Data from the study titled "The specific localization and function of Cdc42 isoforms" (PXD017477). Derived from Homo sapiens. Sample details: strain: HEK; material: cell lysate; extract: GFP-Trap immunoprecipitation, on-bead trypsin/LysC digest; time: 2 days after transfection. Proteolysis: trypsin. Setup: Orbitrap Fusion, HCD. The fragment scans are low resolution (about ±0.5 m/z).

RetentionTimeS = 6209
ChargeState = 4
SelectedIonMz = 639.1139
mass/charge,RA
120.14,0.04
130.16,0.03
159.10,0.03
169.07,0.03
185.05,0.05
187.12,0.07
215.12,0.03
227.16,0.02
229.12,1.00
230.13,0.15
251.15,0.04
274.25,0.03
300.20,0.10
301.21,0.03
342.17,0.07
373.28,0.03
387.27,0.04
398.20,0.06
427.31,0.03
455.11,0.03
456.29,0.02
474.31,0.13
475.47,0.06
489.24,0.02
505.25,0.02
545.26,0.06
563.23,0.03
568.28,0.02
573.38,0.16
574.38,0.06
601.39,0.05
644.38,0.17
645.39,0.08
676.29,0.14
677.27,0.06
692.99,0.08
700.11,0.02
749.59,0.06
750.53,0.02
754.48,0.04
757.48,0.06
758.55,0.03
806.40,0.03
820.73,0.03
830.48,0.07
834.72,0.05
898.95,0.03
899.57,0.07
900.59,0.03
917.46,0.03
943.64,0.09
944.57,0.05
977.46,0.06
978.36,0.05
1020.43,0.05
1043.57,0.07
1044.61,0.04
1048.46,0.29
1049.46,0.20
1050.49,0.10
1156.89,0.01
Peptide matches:
1. KVLDKNMTIPEDILGEIAVSIVR, very strong
Calculated monoisotopic mass: 2552.4248 Da
Precursor mass error: +0.7 ppm
Share of listed intensity explained: 47%
Cleavages seen: 11 of 22
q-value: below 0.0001
Taxon: Homo sapiens
Fragment matches: 229.12 -> b4++, 644.38 -> y6+, 573.38 -> y5+, 474.31 -> y4+, 943.64 -> y9+, 692.99 -> b12++, 645.39 -> y6+ 13C, 1043.57 -> b9+, 574.38 -> y5+ 13C, 757.48 -> y7+, 749.59 -> b13++, 944.57 -> y9+ 13C, 387.27 -> y3+, 1044.61 -> b9+ 13C, 758.55 -> y7+ 13C, 898.95 -> b16++, 274.25 -> y2+